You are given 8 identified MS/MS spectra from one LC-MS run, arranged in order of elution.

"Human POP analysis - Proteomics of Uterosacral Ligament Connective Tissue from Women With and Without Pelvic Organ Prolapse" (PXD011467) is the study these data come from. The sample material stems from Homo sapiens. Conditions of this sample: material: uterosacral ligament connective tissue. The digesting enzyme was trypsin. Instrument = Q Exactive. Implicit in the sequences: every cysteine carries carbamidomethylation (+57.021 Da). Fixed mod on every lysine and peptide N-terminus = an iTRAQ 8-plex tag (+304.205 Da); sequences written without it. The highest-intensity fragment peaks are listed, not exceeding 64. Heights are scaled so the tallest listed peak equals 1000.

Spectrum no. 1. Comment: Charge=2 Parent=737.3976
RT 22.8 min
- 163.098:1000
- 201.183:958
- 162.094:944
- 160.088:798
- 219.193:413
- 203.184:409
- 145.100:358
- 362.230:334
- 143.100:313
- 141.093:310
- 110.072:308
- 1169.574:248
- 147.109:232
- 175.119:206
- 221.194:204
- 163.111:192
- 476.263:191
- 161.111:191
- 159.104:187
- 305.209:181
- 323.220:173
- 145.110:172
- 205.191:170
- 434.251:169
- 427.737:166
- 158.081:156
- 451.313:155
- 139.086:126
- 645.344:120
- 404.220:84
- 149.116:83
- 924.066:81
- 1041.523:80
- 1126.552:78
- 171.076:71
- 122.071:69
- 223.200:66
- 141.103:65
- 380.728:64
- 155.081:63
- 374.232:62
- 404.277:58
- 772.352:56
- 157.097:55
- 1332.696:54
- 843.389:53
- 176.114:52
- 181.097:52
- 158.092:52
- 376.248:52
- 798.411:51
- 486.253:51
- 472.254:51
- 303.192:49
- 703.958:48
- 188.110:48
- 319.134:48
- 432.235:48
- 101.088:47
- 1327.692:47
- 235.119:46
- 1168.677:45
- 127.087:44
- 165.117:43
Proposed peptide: GAGWTGHVAGTR (90%)
PTMs: only the fixed ones | Bonds covered: 6 of 11 | Stretches of unproven order: G3-W4, T5-H7, A9-T11
Annotation:
- 163.098:1000 n/a
- 201.183:958 n/a
- 162.094:944 n/a
- 160.088:798 n/a
- 219.193:413 n/a
- 203.184:409 n/a
- 145.100:358 n/a
- 362.230:334 b1
- 143.100:313 n/a
- 141.093:310 n/a
- 110.072:308 imm H
- 1169.574:248 n/a
- 147.109:232 n/a
- 175.119:206 y1
- 221.194:204 n/a
- 163.111:192 n/a
- 476.263:191 n/a
- 161.111:191 n/a
- 159.104:187 n/a
- 305.209:181 whole tag
- 323.220:173 n/a
- 145.110:172 n/a
- 205.191:170 n/a
- 434.251:169 n/a
- 427.737:166 n/a
- 158.081:156 n/a
- 451.313:155 n/a
- 139.086:126 n/a
- 645.344:120 n/a
- 404.220:84 y4
- 149.116:83 n/a
- 924.066:81 n/a
- 1041.523:80 y10
- 1126.552:78 n/a
- 171.076:71 n/a
- 122.071:69 n/a
- 223.200:66 n/a
- 141.103:65 n/a
- 380.728:64 n/a
- 155.081:63 n/a
- 374.232:62 n/a
- 404.277:58 n/a
- 772.352:56 n/a
- 157.097:55 n/a
- 1332.696:54 n/a
- 843.389:53 n/a
- 176.114:52 n/a
- 181.097:52 n/a
- 158.092:52 y1-NH3
- 376.248:52 n/a
- 798.411:51 y8
- 486.253:51 b7^2
- 472.254:51 n/a
- 303.192:49 n/a
- 703.958:48 n/a
- 188.110:48 n/a
- 319.134:48 n/a
- 432.235:48 n/a
- 101.088:47 n/a
- 1327.692:47 n/a
- 235.119:46 n/a
- 1168.677:45 n/a
- 127.087:44 n/a
- 165.117:43 n/a

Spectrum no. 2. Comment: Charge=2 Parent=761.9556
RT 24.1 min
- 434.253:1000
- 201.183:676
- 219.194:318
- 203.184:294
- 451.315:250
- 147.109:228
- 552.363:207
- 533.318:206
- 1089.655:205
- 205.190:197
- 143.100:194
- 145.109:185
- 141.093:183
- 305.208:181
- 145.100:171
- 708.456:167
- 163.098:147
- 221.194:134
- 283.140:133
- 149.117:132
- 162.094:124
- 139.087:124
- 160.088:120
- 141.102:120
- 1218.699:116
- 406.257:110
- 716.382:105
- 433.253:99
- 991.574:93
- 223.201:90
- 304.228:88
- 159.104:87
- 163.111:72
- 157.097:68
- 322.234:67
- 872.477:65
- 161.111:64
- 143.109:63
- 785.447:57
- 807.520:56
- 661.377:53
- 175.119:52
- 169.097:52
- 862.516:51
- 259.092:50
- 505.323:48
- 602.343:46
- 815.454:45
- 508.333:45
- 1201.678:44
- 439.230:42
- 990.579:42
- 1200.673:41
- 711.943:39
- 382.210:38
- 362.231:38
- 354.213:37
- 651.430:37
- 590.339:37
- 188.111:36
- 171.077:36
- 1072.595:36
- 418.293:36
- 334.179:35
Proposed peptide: EPANVGVTK (99%)
PTMs: only the fixed ones | Bonds covered: 7 of 8 | Stretches of unproven order: P2-A3
Annotation:
- 434.253:1000 b1
- 201.183:676 n/a
- 219.194:318 n/a
- 203.184:294 n/a
- 451.315:250 y1
- 147.109:228 n/a
- 552.363:207 y2
- 533.318:206 n/a
- 1089.655:205 y8
- 205.190:197 n/a
- 143.100:194 n/a
- 145.109:185 n/a
- 141.093:183 n/a
- 305.208:181 n/a
- 145.100:171 n/a
- 708.456:167 y4
- 163.098:147 n/a
- 221.194:134 n/a
- 283.140:133 int PAN
- 149.117:132 n/a
- 162.094:124 n/a
- 139.087:124 n/a
- 160.088:120 n/a
- 141.102:120 n/a
- 1218.699:116 n/a
- 406.257:110 a1
- 716.382:105 b4
- 433.253:99 n/a
- 991.574:93 n/a
- 223.201:90 n/a
- 304.228:88 n/a
- 159.104:87 n/a
- 163.111:72 n/a
- 157.097:68 n/a
- 322.234:67 n/a
- 872.477:65 b6
- 161.111:64 n/a
- 143.109:63 n/a
- 785.447:57 n/a
- 807.520:56 y5
- 661.377:53 n/a
- 175.119:52 n/a
- 169.097:52 n/a
- 862.516:51 n/a
- 259.092:50 n/a
- 505.323:48 n/a
- 602.343:46 b3
- 815.454:45 b5
- 508.333:45 n/a
- 1201.678:44 n/a
- 439.230:42 int PANVG
- 990.579:42 n/a
- 1200.673:41 n/a
- 711.943:39 n/a
- 382.210:38 int PANV
- 362.231:38 n/a
- 354.213:37 n/a
- 651.430:37 y3
- 590.339:37 n/a
- 188.111:36 n/a
- 171.077:36 n/a
- 1072.595:36 b8
- 418.293:36 n/a
- 334.179:35 n/a

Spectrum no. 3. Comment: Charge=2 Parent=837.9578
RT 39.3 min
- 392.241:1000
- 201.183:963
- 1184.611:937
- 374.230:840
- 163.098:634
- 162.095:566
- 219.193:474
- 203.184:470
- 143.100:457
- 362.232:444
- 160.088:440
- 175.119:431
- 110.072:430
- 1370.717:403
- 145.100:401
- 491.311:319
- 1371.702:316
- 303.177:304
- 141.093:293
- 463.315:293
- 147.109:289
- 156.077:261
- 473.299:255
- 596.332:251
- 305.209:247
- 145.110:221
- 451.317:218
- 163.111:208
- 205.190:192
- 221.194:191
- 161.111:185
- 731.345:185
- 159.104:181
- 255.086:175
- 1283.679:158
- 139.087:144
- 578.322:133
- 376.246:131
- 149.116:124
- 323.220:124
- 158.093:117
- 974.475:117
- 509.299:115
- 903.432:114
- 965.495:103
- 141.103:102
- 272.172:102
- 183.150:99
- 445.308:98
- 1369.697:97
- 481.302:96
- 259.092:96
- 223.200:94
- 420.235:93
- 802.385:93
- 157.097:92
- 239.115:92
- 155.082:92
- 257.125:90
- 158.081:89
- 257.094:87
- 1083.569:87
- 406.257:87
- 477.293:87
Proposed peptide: SVPLATAPMAEQR (99%)
PTMs: only the fixed ones | Bonds covered: 8 of 12 | Stretches of unproven order: P3-L4, P8-E11
Annotation:
- 392.241:1000 b1
- 201.183:963 n/a
- 1184.611:937 y11
- 374.230:840 n/a
- 163.098:634 n/a
- 162.095:566 n/a
- 219.193:474 n/a
- 203.184:470 n/a
- 143.100:457 n/a
- 362.232:444 n/a
- 160.088:440 n/a
- 175.119:431 y1
- 110.072:430 n/a
- 1370.717:403 n/a
- 145.100:401 n/a
- 491.311:319 b2
- 1371.702:316 n/a
- 303.177:304 y2
- 141.093:293 n/a
- 463.315:293 a2
- 147.109:289 n/a
- 156.077:261 n/a
- 473.299:255 b2-H2O
- 596.332:251 n/a
- 305.209:247 n/a
- 145.110:221 n/a
- 451.317:218 n/a
- 163.111:208 n/a
- 205.190:192 n/a
- 221.194:191 n/a
- 161.111:185 n/a
- 731.345:185 y6
- 159.104:181 n/a
- 255.086:175 n/a
- 1283.679:158 y12
- 139.087:144 n/a
- 578.322:133 n/a
- 376.246:131 n/a
- 149.116:124 n/a
- 323.220:124 n/a
- 158.093:117 y1-NH3
- 974.475:117 y9
- 509.299:115 n/a
- 903.432:114 y8
- 965.495:103 n/a
- 141.103:102 n/a
- 272.172:102 n/a
- 183.150:99 n/a
- 445.308:98 n/a
- 1369.697:97 n/a
- 481.302:96 n/a
- 259.092:96 n/a
- 223.200:94 n/a
- 420.235:93 n/a
- 802.385:93 y7
- 157.097:92 n/a
- 239.115:92 n/a
- 155.082:92 n/a
- 257.125:90 n/a
- 158.081:89 n/a
- 257.094:87 n/a
- 1083.569:87 n/a
- 406.257:87 n/a
- 477.293:87 n/a

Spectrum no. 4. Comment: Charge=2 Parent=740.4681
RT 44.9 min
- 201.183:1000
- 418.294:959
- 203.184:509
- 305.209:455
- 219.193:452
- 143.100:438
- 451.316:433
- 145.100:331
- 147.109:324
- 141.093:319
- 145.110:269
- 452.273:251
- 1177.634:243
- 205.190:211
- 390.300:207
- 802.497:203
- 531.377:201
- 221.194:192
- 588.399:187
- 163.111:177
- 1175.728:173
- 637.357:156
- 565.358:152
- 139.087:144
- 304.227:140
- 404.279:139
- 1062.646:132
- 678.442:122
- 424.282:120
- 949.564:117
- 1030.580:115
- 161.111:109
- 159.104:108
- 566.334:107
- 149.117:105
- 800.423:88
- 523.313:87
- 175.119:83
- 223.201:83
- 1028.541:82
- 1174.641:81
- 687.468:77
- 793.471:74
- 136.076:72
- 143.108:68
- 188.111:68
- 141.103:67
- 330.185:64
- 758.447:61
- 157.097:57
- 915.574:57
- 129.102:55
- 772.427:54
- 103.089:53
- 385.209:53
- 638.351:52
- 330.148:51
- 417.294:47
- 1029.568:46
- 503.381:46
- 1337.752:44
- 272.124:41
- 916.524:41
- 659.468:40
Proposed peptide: IIGVDINK (99%)
PTMs: only the fixed ones | Bonds covered: 7 of 7 | Stretches of unproven order: none
Annotation:
- 201.183:1000 n/a
- 418.294:959 b1
- 203.184:509 n/a
- 305.209:455 whole tag
- 219.193:452 n/a
- 143.100:438 n/a
- 451.316:433 y1
- 145.100:331 n/a
- 147.109:324 n/a
- 141.093:319 n/a
- 145.110:269 n/a
- 452.273:251 n/a
- 1177.634:243 n/a
- 205.190:211 n/a
- 390.300:207 a1
- 802.497:203 b5
- 531.377:201 b2
- 221.194:192 n/a
- 588.399:187 b3
- 163.111:177 n/a
- 1175.728:173 n/a
- 637.357:156 n/a
- 565.358:152 y2
- 139.087:144 n/a
- 304.227:140 n/a
- 404.279:139 n/a
- 1062.646:132 y7
- 678.442:122 y3
- 424.282:120 n/a
- 949.564:117 y6
- 1030.580:115 n/a
- 161.111:109 n/a
- 159.104:108 n/a
- 566.334:107 n/a
- 149.117:105 n/a
- 800.423:88 n/a
- 523.313:87 y7-NH3^2
- 175.119:83 n/a
- 223.201:83 n/a
- 1028.541:82 n/a
- 1174.641:81 n/a
- 687.468:77 b4
- 793.471:74 y4
- 136.076:72 n/a
- 143.108:68 n/a
- 188.111:68 n/a
- 141.103:67 n/a
- 330.185:64 n/a
- 758.447:61 n/a
- 157.097:57 n/a
- 915.574:57 b6
- 129.102:55 n/a
- 772.427:54 n/a
- 103.089:53 n/a
- 385.209:53 int IGVD
- 638.351:52 n/a
- 330.148:51 n/a
- 417.294:47 n/a
- 1029.568:46 n/a
- 503.381:46 a2
- 1337.752:44 n/a
- 272.124:41 int GVD
- 916.524:41 n/a
- 659.468:40 a4

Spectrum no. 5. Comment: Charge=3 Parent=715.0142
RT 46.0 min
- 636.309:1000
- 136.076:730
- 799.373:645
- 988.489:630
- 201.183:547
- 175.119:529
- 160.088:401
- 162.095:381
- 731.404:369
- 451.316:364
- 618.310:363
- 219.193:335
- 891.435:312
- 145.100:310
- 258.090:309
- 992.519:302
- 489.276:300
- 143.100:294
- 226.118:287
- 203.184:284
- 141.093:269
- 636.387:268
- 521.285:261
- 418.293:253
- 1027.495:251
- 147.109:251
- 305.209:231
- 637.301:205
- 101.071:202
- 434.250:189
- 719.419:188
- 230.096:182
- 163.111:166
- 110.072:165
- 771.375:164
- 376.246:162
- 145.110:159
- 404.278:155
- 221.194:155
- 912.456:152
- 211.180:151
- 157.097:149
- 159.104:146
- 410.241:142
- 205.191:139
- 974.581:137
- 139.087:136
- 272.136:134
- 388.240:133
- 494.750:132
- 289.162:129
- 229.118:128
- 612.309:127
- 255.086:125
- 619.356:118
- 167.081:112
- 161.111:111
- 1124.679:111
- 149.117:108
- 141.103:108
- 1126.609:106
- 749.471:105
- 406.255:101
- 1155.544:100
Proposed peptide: TDDYLDQPCLETVNR (99%)
PTMs: only the fixed ones | Bonds covered: 13 of 14 | Stretches of unproven order: T12-V13
Annotation:
- 636.309:1000 b3
- 136.076:730 imm Y
- 799.373:645 b4
- 988.489:630 y8
- 201.183:547 n/a
- 175.119:529 y1
- 160.088:401 n/a
- 162.095:381 n/a
- 731.404:369 y6
- 451.316:364 n/a
- 618.310:363 y5
- 219.193:335 n/a
- 891.435:312 y7
- 145.100:310 n/a
- 258.090:309 n/a
- 992.519:302 n/a
- 489.276:300 y4
- 143.100:294 n/a
- 226.118:287 n/a
- 203.184:284 n/a
- 141.093:269 n/a
- 636.387:268 n/a
- 521.285:261 b2
- 418.293:253 n/a
- 1027.495:251 b6
- 147.109:251 n/a
- 305.209:231 whole tag
- 637.301:205 n/a
- 101.071:202 imm Q
- 434.250:189 n/a
- 719.419:188 n/a
- 230.096:182 n/a
- 163.111:166 n/a
- 110.072:165 n/a
- 771.375:164 n/a
- 376.246:162 n/a
- 145.110:159 n/a
- 404.278:155 n/a
- 221.194:155 n/a
- 912.456:152 b5
- 211.180:151 n/a
- 157.097:149 n/a
- 159.104:146 n/a
- 410.241:142 n/a
- 205.191:139 n/a
- 974.581:137 n/a
- 139.087:136 n/a
- 272.136:134 y2-NH3
- 388.240:133 n/a
- 494.750:132 y8^2
- 289.162:129 y2
- 229.118:128 n/a
- 612.309:127 n/a
- 255.086:125 n/a
- 619.356:118 n/a
- 167.081:112 n/a
- 161.111:111 n/a
- 1124.679:111 n/a
- 149.117:108 n/a
- 141.103:108 n/a
- 1126.609:106 n/a
- 749.471:105 n/a
- 406.255:101 b1
- 1155.544:100 b7

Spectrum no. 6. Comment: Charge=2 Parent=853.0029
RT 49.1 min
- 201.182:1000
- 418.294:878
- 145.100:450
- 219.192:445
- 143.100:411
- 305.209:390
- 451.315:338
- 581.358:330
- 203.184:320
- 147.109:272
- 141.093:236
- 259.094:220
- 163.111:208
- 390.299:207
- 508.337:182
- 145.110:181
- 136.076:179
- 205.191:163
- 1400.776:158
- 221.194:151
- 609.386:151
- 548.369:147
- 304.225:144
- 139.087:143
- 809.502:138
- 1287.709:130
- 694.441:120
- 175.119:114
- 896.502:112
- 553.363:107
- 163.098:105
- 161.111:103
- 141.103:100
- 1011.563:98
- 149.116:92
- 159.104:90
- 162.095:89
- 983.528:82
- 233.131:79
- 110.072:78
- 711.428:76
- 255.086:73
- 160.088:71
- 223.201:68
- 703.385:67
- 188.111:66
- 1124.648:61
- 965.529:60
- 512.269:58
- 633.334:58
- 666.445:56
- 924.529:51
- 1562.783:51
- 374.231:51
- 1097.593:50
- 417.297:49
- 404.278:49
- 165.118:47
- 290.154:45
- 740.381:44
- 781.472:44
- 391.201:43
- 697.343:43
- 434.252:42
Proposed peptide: IYLSDSLTGK (99%)
PTMs: only the fixed ones | Bonds covered: 9 of 9 | Stretches of unproven order: none
Annotation:
- 201.182:1000 n/a
- 418.294:878 b1
- 145.100:450 n/a
- 219.192:445 n/a
- 143.100:411 n/a
- 305.209:390 whole tag
- 451.315:338 y1
- 581.358:330 b2
- 203.184:320 n/a
- 147.109:272 n/a
- 141.093:236 n/a
- 259.094:220 n/a
- 163.111:208 n/a
- 390.299:207 a1
- 508.337:182 y2
- 145.110:181 n/a
- 136.076:179 imm Y
- 205.191:163 n/a
- 1400.776:158 n/a
- 221.194:151 n/a
- 609.386:151 y3
- 548.369:147 n/a
- 304.225:144 n/a
- 139.087:143 n/a
- 809.502:138 y5
- 1287.709:130 y9
- 694.441:120 b3
- 175.119:114 n/a
- 896.502:112 b5
- 553.363:107 a2
- 163.098:105 n/a
- 161.111:103 n/a
- 141.103:100 n/a
- 1011.563:98 y7
- 149.116:92 n/a
- 159.104:90 n/a
- 162.095:89 n/a
- 983.528:82 b6
- 233.131:79 n/a
- 110.072:78 n/a
- 711.428:76 n/a
- 255.086:73 n/a
- 160.088:71 n/a
- 223.201:68 n/a
- 703.385:67 n/a
- 188.111:66 n/a
- 1124.648:61 y8
- 965.529:60 b6-H2O
- 512.269:58 n/a
- 633.334:58 n/a
- 666.445:56 a3
- 924.529:51 y6
- 1562.783:51 n/a
- 374.231:51 n/a
- 1097.593:50 n/a
- 417.297:49 n/a
- 404.278:49 n/a
- 165.118:47 n/a
- 290.154:45 n/a
- 740.381:44 n/a
- 781.472:44 b4
- 391.201:43 n/a
- 697.343:43 n/a
- 434.252:42 n/a

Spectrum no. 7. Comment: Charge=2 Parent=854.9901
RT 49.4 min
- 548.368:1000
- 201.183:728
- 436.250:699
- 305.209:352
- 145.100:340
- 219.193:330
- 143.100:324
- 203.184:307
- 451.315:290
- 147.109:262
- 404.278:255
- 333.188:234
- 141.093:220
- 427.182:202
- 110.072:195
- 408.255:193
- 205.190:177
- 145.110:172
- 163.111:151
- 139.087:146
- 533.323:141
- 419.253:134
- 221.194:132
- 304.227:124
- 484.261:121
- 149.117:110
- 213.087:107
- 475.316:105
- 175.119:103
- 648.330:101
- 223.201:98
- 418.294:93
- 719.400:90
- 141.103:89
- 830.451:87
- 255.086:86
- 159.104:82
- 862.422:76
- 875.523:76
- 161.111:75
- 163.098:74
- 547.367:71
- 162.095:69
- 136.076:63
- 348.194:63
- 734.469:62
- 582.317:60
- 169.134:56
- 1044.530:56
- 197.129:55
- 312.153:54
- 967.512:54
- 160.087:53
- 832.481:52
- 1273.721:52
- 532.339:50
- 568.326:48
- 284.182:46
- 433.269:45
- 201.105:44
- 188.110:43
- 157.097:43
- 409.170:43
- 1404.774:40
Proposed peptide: MPDVDISVPK (99%)
PTMs: only the fixed ones | Bonds covered: 6 of 9 | Stretches of unproven order: P2-D3, V4-D5, S7-V8
Annotation:
- 548.368:1000 y2
- 201.183:728 n/a
- 436.250:699 b1
- 305.209:352 whole tag
- 145.100:340 n/a
- 219.193:330 n/a
- 143.100:324 n/a
- 203.184:307 n/a
- 451.315:290 y1
- 147.109:262 n/a
- 404.278:255 n/a
- 333.188:234 n/a
- 141.093:220 n/a
- 427.182:202 int PDVD
- 110.072:195 n/a
- 408.255:193 a1
- 205.190:177 n/a
- 145.110:172 n/a
- 163.111:151 n/a
- 139.087:146 n/a
- 533.323:141 n/a
- 419.253:134 n/a
- 221.194:132 n/a
- 304.227:124 n/a
- 484.261:121 n/a
- 149.117:110 n/a
- 213.087:107 n/a
- 475.316:105 n/a
- 175.119:103 n/a
- 648.330:101 b3
- 223.201:98 n/a
- 418.294:93 n/a
- 719.400:90 n/a
- 141.103:89 n/a
- 830.451:87 n/a
- 255.086:86 n/a
- 159.104:82 n/a
- 862.422:76 b5
- 875.523:76 n/a
- 161.111:75 n/a
- 163.098:74 n/a
- 547.367:71 n/a
- 162.095:69 n/a
- 136.076:63 n/a
- 348.194:63 n/a
- 734.469:62 y4
- 582.317:60 n/a
- 169.134:56 n/a
- 1044.530:56 b7-H2O
- 197.129:55 n/a
- 312.153:54 int PDV
- 967.512:54 n/a
- 160.087:53 n/a
- 832.481:52 n/a
- 1273.721:52 y9
- 532.339:50 n/a
- 568.326:48 n/a
- 284.182:46 n/a
- 433.269:45 n/a
- 201.105:44 n/a
- 188.110:43 n/a
- 157.097:43 n/a
- 409.170:43 n/a
- 1404.774:40 n/a

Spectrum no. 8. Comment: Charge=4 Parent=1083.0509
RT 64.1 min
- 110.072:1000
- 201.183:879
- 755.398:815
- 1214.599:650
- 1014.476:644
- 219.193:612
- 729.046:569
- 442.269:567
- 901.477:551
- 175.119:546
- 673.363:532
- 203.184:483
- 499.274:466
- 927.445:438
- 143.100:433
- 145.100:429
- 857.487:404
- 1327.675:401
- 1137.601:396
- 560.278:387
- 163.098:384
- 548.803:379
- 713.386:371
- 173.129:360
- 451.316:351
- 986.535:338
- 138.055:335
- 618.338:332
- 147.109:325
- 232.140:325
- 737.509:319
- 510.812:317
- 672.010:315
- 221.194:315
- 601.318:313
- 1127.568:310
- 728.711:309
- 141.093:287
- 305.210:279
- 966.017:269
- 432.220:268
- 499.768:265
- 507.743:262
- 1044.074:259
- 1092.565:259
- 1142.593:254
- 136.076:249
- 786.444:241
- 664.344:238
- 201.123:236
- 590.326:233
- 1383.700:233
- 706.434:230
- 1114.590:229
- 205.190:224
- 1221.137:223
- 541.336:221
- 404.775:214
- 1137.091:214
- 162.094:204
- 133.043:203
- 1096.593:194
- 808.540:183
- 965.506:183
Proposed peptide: HVGDLGNVTADKDGVADVSIEDSVISLSGDHCIIGR (90%)
PTMs: only the fixed ones | Bonds covered: 18 of 35 | Stretches of unproven order: G3-D4, L5-N7, T9-D11, K12-D13, G14-V15, A16-D17, V18-V24, G29-D30, C32-I34
Annotation:
- 110.072:1000 imm H
- 201.183:879 n/a
- 755.398:815 y6
- 1214.599:650 y11
- 1014.476:644 y9
- 219.193:612 n/a
- 729.046:569 n/a
- 442.269:567 b1
- 901.477:551 n/a
- 175.119:546 y1
- 673.363:532 n/a
- 203.184:483 n/a
- 499.274:466 b7^2
- 927.445:438 y8
- 143.100:433 n/a
- 145.100:429 n/a
- 857.487:404 n/a
- 1327.675:401 y12
- 1137.601:396 b17^2 13C
- 560.278:387 n/a
- 163.098:384 n/a
- 548.803:379 b8^2
- 713.386:371 b4
- 173.129:360 int VT-CO
- 451.316:351 n/a
- 986.535:338 n/a
- 138.055:335 n/a
- 618.338:332 y5
- 147.109:325 n/a
- 232.140:325 y2
- 737.509:319 n/a
- 510.812:317 n/a
- 672.010:315 n/a
- 221.194:315 n/a
- 601.318:313 y5-NH3
- 1127.568:310 y10
- 728.711:309 n/a
- 141.093:287 n/a
- 305.210:279 whole tag
- 966.017:269 b13^2
- 432.220:268 n/a
- 499.768:265 n/a
- 507.743:262 y9^2
- 1044.074:259 b15^2
- 1092.565:259 n/a
- 1142.593:254 n/a
- 136.076:249 n/a
- 786.444:241 n/a
- 664.344:238 y12^2
- 201.123:236 int VT
- 590.326:233 b9-H2O^2
- 1383.700:233 b11
- 706.434:230 n/a
- 1114.590:229 n/a
- 205.190:224 n/a
- 1221.137:223 b19-H2O^2
- 541.336:221 b2
- 404.775:214 n/a
- 1137.091:214 b17^2
- 162.094:204 n/a
- 133.043:203 imm C(cam)
- 1096.593:194 b8
- 808.540:183 n/a
- 965.506:183 n/a